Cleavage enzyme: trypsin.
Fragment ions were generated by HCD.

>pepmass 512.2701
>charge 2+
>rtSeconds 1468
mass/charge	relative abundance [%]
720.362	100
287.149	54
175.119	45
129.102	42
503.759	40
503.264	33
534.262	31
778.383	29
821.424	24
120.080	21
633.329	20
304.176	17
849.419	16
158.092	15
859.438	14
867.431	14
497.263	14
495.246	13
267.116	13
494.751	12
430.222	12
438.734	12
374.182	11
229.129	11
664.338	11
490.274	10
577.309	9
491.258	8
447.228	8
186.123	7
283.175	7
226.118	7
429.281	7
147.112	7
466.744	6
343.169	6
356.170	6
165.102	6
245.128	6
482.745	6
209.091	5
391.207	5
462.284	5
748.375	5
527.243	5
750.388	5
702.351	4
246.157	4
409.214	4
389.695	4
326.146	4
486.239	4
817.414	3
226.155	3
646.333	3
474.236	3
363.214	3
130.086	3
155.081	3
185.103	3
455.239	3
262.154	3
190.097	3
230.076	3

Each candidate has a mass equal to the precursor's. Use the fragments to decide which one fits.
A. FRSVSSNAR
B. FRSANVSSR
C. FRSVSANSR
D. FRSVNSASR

A; FRSVSSNAR.

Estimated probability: 99%
Explained peaks: {"120.08": "Imm-F", "158.09": "y1-NH3+", "175.12": "y1+", "229.13": "y2-NH3+", "246.16": "y2+", "287.15": "b2-NH3+", "304.18": "b2+", "343.17": "y3-NH3+", "363.21": "a3+", "374.18": "b3-NH3+", "389.70": "b7++", "391.21": "b3+", "430.22": "y8-NH3++", "438.73": "y8++", "447.23": "y4+", "462.28": "a4+", "490.27": "b4+", "503.26": "p-H2O++", "503.76": "p-NH3++", "534.26": "y5+", "577.31": "b5+", "633.33": "y6+", "646.33": "b6-H2O+", "664.34": "b6+", "702.35": "y7-H2O+", "720.36": "y7+", "750.39": "a7+", "778.38": "b7+", "821.42": "a8+", "849.42": "b8+", "859.44": "y8-NH3+"}